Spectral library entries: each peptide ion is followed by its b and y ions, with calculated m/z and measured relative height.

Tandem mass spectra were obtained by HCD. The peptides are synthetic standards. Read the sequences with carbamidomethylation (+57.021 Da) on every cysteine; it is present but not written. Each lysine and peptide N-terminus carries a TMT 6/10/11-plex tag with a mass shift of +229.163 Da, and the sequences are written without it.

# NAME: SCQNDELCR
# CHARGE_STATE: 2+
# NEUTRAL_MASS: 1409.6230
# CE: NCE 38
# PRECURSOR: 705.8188
mz | intensity | annotation
--- | --- | ---
175.12 | 65 | y_1
317.20 | 19 | b_1
335.15 | 10 | y_2
448.23 | 37 | y_3
477.23 | 17 | b_2
577.28 | 100 | y_4
605.29 | 20 | b_3
692.30 | 7 | y_5
719.33 | 17 | b_4
806.35 | 8 | y_6
834.36 | 96 | b_5
963.40 | 64 | b_6
1076.49 | 23 | b_7
1094.44 | 17 | y_8
1236.52 | 11 | b_8
$$$$

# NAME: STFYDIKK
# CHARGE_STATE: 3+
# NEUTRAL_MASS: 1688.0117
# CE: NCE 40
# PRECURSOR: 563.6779
mz | intensity | annotation
--- | --- | ---
317.20 | 24 | b_1
367.27 | 6 | y_2(2+)
376.28 | 52 | y_1
418.25 | 28 | b_2
423.81 | 100 | y_3(2+)
481.33 | 8 | y_4(2+)
562.86 | 9 | y_5(2+)
565.32 | 27 | b_3
636.39 | 15 | y_6(2+)
657.38 | 7 | b_7(2+)
686.92 | 12 | y_7(2+)
728.38 | 16 | b_4
733.53 | 9 | y_2
843.41 | 88 | b_5
846.62 | 6 | y_3
956.49 | 15 | b_6
961.64 | 12 | y_4
1124.71 | 7 | y_5
$$$$

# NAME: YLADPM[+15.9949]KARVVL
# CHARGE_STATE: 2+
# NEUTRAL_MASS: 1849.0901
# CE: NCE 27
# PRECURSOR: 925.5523
mz | intensity | annotation
--- | --- | ---
393.23 | 8 | b_1
486.34 | 1 | y_4
506.32 | 7 | b_2
557.38 | 2 | y_5
577.35 | 5 | b_3
579.87 | 61 | y_8(2+)
637.38 | 1 | y_9(2+)
692.38 | 100 | b_4
729.44 | 3 | y_11(2+)
760.94 | 2 | b_9(2+)
810.47 | 3 | b_10(2+)
860.01 | 11 | b_11(2+)
914.63 | 1 | y_6
1158.72 | 50 | y_8
1273.75 | 3 | y_9
1344.79 | 2 | y_10
1457.87 | 2 | y_11
$$$$

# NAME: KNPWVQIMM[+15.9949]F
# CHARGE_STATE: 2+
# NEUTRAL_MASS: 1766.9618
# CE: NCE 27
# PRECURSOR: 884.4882
mz | intensity | annotation
--- | --- | ---
166.09 | 3 | y_1
313.12 | 21 | y_2
444.16 | 19 | y_3
542.34 | 18 | b_5(2+)
557.25 | 6 | y_4
587.43 | 8 | b_1
606.37 | 76 | b_6(2+)
662.91 | 90 | b_7(2+)
685.30 | 6 | y_5
701.47 | 14 | b_2
728.43 | 100 | b_8(2+)
784.37 | 3 | y_6
801.95 | 64 | b_9(2+)
984.60 | 8 | b_4
1067.51 | 4 | y_8
1083.67 | 21 | b_5
1211.73 | 11 | b_6
1324.81 | 13 | b_7
1455.85 | 5 | b_8
$$$$

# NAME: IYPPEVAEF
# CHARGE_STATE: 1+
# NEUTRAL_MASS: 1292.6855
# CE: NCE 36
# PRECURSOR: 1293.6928
mz | intensity | annotation
--- | --- | ---
343.25 | 100 | b_1
506.32 | 77 | b_2
603.37 | 7 | b_3
691.33 | 7 | y_6
788.38 | 38 | y_7
829.47 | 14 | b_5
928.53 | 4 | b_6
999.57 | 2 | b_7
1128.61 | 1 | b_8
$$$$

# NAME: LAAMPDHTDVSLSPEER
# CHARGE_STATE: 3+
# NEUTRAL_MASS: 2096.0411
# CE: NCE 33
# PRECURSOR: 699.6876
mz | intensity | annotation
--- | --- | ---
175.12 | 25 | y_1
304.16 | 27 | y_2
343.25 | 13 | b_1
414.29 | 12 | b_2
483.26 | 46 | b_7(2+)
485.33 | 43 | b_3
530.26 | 23 | y_4
533.78 | 31 | b_8(2+)
591.29 | 97 | b_9(2+)
616.37 | 74 | b_4
617.29 | 32 | y_5
635.31 | 15 | y_11(2+)
640.83 | 24 | b_10(2+)
684.34 | 18 | b_11(2+)
730.37 | 24 | y_6
740.89 | 4 | b_12(2+)
741.35 | 9 | y_13(2+)
784.40 | 7 | b_13(2+)
817.41 | 76 | y_7
828.45 | 100 | b_6
877.90 | 3 | y_16(2+)
897.45 | 3 | b_15(2+)
916.47 | 48 | y_8
961.97 | 4 | b_16(2+)
965.51 | 3 | b_7
1031.50 | 63 | y_9
1132.55 | 56 | y_10
1269.61 | 4 | y_11
1384.63 | 3 | y_12
1481.69 | 5 | y_13
$$$$

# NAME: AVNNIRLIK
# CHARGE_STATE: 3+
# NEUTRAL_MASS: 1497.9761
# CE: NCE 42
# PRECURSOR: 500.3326
mz | intensity | annotation
--- | --- | ---
245.18 | 1 | y_2(2+)
301.21 | 53 | b_1
376.28 | 100 | y_1
379.78 | 4 | y_4(2+)
400.28 | 44 | b_2
436.32 | 7 | y_5(2+)
449.28 | 37 | b_6(2+)
489.36 | 63 | y_2
493.34 | 5 | y_6(2+)
505.82 | 9 | b_7(2+)
514.32 | 67 | b_3
550.36 | 7 | y_7(2+)
562.36 | 7 | b_8(2+)
599.90 | 14 | y_8(2+)
602.44 | 56 | y_3
628.36 | 85 | b_4
$$$$

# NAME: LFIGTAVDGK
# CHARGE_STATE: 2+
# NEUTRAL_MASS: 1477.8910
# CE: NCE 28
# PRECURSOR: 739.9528
mz | intensity | annotation
--- | --- | ---
343.25 | 41 | b_1
376.28 | 4 | y_1
433.30 | 100 | y_2
490.32 | 39 | b_2
548.32 | 16 | y_3
603.41 | 37 | b_3
647.39 | 11 | y_4
660.43 | 9 | b_4
718.43 | 18 | y_5
761.48 | 8 | b_5
819.48 | 9 | y_6
832.51 | 9 | b_6
876.50 | 38 | y_7
931.58 | 7 | b_7
989.58 | 19 | y_8
1046.61 | 43 | b_8
1136.65 | 18 | y_9
$$$$

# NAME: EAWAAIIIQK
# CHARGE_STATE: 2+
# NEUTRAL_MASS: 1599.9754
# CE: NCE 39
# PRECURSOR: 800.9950
mz | intensity | annotation
--- | --- | ---
359.21 | 86 | b_1
376.28 | 64 | y_1
430.25 | 89 | b_2
504.33 | 64 | y_2
616.33 | 61 | b_3
617.42 | 61 | y_3
687.37 | 71 | b_4
730.50 | 48 | y_4
758.40 | 100 | b_5
871.49 | 68 | b_6
914.62 | 27 | y_6
984.57 | 37 | b_7
985.66 | 23 | y_7
1097.66 | 11 | b_8
1171.74 | 9 | y_8
1225.71 | 3 | b_9
1242.78 | 8 | y_9
$$$$

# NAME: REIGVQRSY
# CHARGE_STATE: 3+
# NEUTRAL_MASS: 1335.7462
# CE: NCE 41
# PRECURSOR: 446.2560
mz | intensity | annotation
--- | --- | ---
182.08 | 52 | y_1
193.64 | 52 | b_1(2+)
258.16 | 32 | b_2(2+)
269.11 | 19 | y_2
314.70 | 5 | b_3(2+)
343.21 | 59 | b_4(2+)
392.75 | 47 | b_5(2+)
425.21 | 16 | y_3
456.78 | 70 | b_6(2+)
515.31 | 19 | b_2
553.27 | 83 | y_4
652.34 | 28 | y_5
685.42 | 28 | b_4
709.36 | 100 | y_6
784.49 | 20 | b_5
822.45 | 22 | y_7
912.55 | 9 | b_6
951.49 | 14 | y_8
$$$$

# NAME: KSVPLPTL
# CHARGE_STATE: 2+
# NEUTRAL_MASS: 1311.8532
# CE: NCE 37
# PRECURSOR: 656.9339
mz | intensity | annotation
--- | --- | ---
233.15 | 37 | y_2
330.20 | 75 | y_3
435.79 | 37 | b_4(2+)
443.29 | 3 | y_4
492.34 | 100 | b_5(2+)
540.34 | 3 | y_5
540.86 | 5 | b_6(2+)
587.43 | 20 | b_1
591.39 | 8 | b_7(2+)
674.46 | 32 | b_2
773.53 | 48 | b_3
870.58 | 8 | b_4
983.67 | 23 | b_5
$$$$